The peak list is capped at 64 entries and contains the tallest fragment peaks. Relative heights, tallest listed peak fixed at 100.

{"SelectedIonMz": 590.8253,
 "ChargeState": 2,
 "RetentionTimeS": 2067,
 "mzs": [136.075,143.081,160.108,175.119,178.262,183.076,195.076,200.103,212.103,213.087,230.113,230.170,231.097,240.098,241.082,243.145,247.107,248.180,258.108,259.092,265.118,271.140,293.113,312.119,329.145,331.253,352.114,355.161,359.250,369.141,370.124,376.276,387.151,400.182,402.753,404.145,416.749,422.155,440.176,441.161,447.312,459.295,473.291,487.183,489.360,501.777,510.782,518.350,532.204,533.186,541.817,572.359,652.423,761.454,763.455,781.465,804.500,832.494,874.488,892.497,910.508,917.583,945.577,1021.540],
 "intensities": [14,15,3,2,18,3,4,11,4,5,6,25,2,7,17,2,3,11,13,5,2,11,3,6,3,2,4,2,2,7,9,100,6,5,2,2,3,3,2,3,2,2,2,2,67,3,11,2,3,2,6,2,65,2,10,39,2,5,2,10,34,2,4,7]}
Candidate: AAQEEYIK[TMT6plex]
Match confidence: 0.99
Mods: a TMT 6/10/11-plex tag on K8; Intensity explained: 79%; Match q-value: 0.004; Observed mass: 1179.636 Da; Order not shown by the fragments: none
Peak identities:
| m/z | ion |
|---|---|
| 136.075 | imm Y |
| 143.081 | b2 |
| 200.103 | internal AQ |
| 230.113 | internal QE-CO |
| 230.170 | whole tag |
| 231.097 | internal EE-CO |
| 240.098 | internal QE-H2O |
| 241.082 | internal EE-H2O |
| 243.145 | a3 |
| 258.108 | internal QE |
| 259.092 | internal EE |
| 265.118 | internal EY-CO |
| 271.140 | b3 |
| 293.113 | internal EY |
| 329.145 | internal AQE |
| 359.250 | y1-NH3 |
| 369.141 | internal QEE-H2O |
| 376.276 | y1 |
| 387.151 | internal QEE |
| 400.182 | b4 |
| 404.145 | internal EEY-H2O |
| 422.155 | internal EEY |
| 489.360 | y2 |
| 510.782 | y6-H2O²⁺ |
| 652.423 | y3 |
| 763.455 | y4-H2O |
| 781.465 | y4 |
| 892.497 | y5-H2O |
| 910.508 | y5 |
| 1021.540 | y6-NH3 |

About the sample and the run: The origin of the sample is Cricetulus griseus. The sample: tmt channels: CHO-K1-IgG cells, CHL-YN-IgG cells, lung tissue (triplicates); fraction: 23. The proteins had been digested by trypsin. Mass spectrometer Orbitrap Fusion Lumos, fragmentation HCD.